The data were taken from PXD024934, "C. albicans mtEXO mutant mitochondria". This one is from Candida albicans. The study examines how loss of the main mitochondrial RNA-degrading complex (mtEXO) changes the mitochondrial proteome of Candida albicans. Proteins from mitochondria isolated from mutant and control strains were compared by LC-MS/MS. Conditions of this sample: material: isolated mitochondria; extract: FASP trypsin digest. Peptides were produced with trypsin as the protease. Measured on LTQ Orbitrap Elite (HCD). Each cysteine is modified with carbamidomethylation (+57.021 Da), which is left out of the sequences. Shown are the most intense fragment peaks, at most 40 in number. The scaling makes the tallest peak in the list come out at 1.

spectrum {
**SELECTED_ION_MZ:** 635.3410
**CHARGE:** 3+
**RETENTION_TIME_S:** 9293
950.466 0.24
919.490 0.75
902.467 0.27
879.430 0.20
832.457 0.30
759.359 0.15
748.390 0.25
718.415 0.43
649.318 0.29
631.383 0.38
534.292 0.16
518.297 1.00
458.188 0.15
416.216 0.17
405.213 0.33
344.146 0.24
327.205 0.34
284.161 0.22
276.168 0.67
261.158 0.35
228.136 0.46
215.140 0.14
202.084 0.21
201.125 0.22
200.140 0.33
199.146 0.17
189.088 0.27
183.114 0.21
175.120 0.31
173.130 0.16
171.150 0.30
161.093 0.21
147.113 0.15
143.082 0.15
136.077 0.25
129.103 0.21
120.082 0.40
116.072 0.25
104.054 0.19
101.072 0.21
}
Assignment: STLNIDDLLSNSILETR
Posterior probability: 0.99
PTMs: none; Share of listed intensity explained: 65%; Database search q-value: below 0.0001; Species: Candida albicans; Residues whose order the peaks leave open: S1-T2, L3-N4, I5-D7
Explained peaks:
  161.093 a(2)
  173.130 LS-CO internal
  175.120 y(1)
  183.114 LS-H2O internal
  189.088 b(2)
  200.140 LN-CO internal
  201.125 LS internal
  202.084 SN internal
  215.140 TL internal
  228.136 LN internal
  276.168 y(2)
  284.161 b(3)-H2O
  344.146 IDD internal
  405.213 y(3)
  416.216 b(4)
  458.188 NIDD internal
  518.297 y(4)
  631.383 y(5)
  718.415 y(6)
  759.359 b(7)
  832.457 y(7)
  902.467 y(8)-NH3
  919.490 y(8)
Likely co-fragmented peptide: VVQVPTTLLAMVDSSVGGK (3+, m/z 634.36): y(1) 147.113, b(2) 199.146, y(3) 261.158, b(3) 327.205, y(6) 534.292, y(7) 649.318, y(8) 748.390, y(9) 879.430, y(10) 950.466